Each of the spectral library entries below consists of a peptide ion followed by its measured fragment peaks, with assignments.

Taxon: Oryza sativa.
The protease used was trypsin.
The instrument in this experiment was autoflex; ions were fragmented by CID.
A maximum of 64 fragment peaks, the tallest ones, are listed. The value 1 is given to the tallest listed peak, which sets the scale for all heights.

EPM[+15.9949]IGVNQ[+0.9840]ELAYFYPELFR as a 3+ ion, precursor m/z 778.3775
283.147[0.155]
296.093[0.044]
311.143[0.194]
404.727[0.060]
412.725[0.063] [y6(2+)]
413.218[0.050]
435.198[0.047]
441.216[0.062]
472.209[0.048]
474.205[0.057] [internal-YFY]
509.200[0.104]
512.196[0.051]
526.219[0.064]
527.235[0.056]
532.763[0.053]
564.773[0.246]
591.240[0.055]
592.277[0.110]
597.300[0.050]
600.188[0.067]
600.254[0.050]
601.321[0.061]
601.782[0.054]
603.296[0.084] [y9(2+)]
625.302[0.135] [b6-H2O]
643.252[0.049]
643.301[0.085] [b6]
656.348[0.044]
661.336[0.095]
661.366[0.919] [y5]
681.820[0.101]
682.312[0.170]
713.344[0.044]
739.378[0.048]
741.345[0.063]
755.341[0.062]
755.854[0.069]
757.351[0.145] [b7]
771.692[0.075]
791.342[0.046]
824.398[0.093]
824.432[0.933] [y6]
868.383[0.092] [b8-H2O]
886.401[0.115] [b8]
927.422[0.055]
971.463[0.221]
971.498[1.000] [y7]
972.543[0.049]
997.433[0.188] [b9-H2O]
997.467[0.105]
1015.427[0.416] [b9]
1016.486[0.047]
1127.621[0.176]
1128.532[0.451] [b10]
1134.568[0.347] [y8]
1135.513[0.123]
1137.528[0.057]
1181.534[0.186] [b11-H2O]
1199.544[0.224]
1199.560[0.629] [b11]
1200.665[0.054]
1205.616[0.115] [y9]
1206.598[0.075]
1364.675[0.048]
Estimated confidence: 85%
Could also be: EPM[+15.9949]IGVN[+0.9840]QELAYFYPELFR - 10%

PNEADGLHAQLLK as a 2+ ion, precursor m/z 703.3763
341.144[0.019] [b3]
341.156[0.011]
341.165[0.011]
395.163[0.012]
412.182[0.017] [b4]
412.196[0.019]
501.339[0.014] [y4]
527.207[0.031] [b5]
572.374[0.032] [y5]
588.824[0.011] [y11-H2O(2+)]
598.277[0.012]
620.344[0.024]
694.336[0.031]
694.364[0.061] [prec-H2O(2+)]
694.795[0.023]
697.321[0.015]
709.435[0.060] [y6]
822.522[0.012] [y7]
834.379[0.024] [b8]
848.463[0.010]
879.503[0.015]
879.538[0.064] [y8]
879.565[0.029]
905.408[0.041] [b9]
994.521[0.019]
994.565[0.089] [y9]
1033.455[0.034]
1033.485[0.047]
1065.575[0.013]
1065.606[0.063] [y10]
1118.566[0.011]
1129.524[0.013] [b11-NH3]
1146.494[0.013]
1146.551[0.079] [b11]
1194.644[0.053] [y11]
1194.663[0.010]
1259.588[0.012]
1259.645[0.041] [b12]
1308.686[0.095] [y12]
1309.639[0.013]
1309.721[0.011]
1319.661[0.033]
1387.715[0.110]
1405.550[0.042]
1405.631[0.094]
1405.676[0.142]
1405.741[1.000] [prec]
Estimated confidence: 99%

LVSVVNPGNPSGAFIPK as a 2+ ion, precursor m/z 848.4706
244.165[0.097] [y2]
282.180[0.056] [b3-H2O]
282.186[0.095]
286.170[0.041]
286.181[0.052]
300.194[0.073] [b3]
313.187[0.053] [internal-VVN]
353.252[0.056]
371.261[0.052] [a4]
371.276[0.095]
381.251[0.122] [b4-H2O]
381.265[0.090]
399.261[0.216] [b4]
400.217[0.047] [y8-NH3(2+)]
450.268[0.043]
451.250[0.038]
452.304[0.026]
470.332[0.065] [a5]
480.319[0.057] [b5-H2O]
495.290[0.038]
497.284[0.026]
498.326[0.157] [b5]
504.315[0.030] [y4]
513.305[0.043]
550.317[0.067]
573.300[0.036] [internal-PSGAFI]
577.332[0.035]
594.355[0.122] [b6-H2O]
595.351[0.076] [b6-NH3]
595.368[0.030]
612.306[0.027]
612.366[0.196] [b6]
632.379[0.030] [y6]
668.332[0.033]
698.374[0.032]
709.418[0.034] [b7]
728.336[0.031]
766.414[0.027]
766.443[0.030] [b8]
816.387[0.033]
816.414[0.030]
816.458[0.284] [y8]
817.438[0.026]
841.418[0.114]
862.463[0.042] [b9-H2O]
880.483[0.119] [b9]
930.500[0.037] [y9]
955.470[0.062]
987.477[0.031]
987.525[0.103] [y10]
987.563[0.028]
1084.510[0.151]
1084.576[1.000] [y11]
1192.629[0.040] [b13]
1198.624[0.549] [y12]
1297.681[0.250] [y13]
1323.669[0.037]
1484.805[0.046]
1639.937[0.049]
1678.011[0.041]
1678.922[0.099]
1696.838[0.111]
1696.939[0.457]
1697.049[0.035]
Estimated confidence: 99%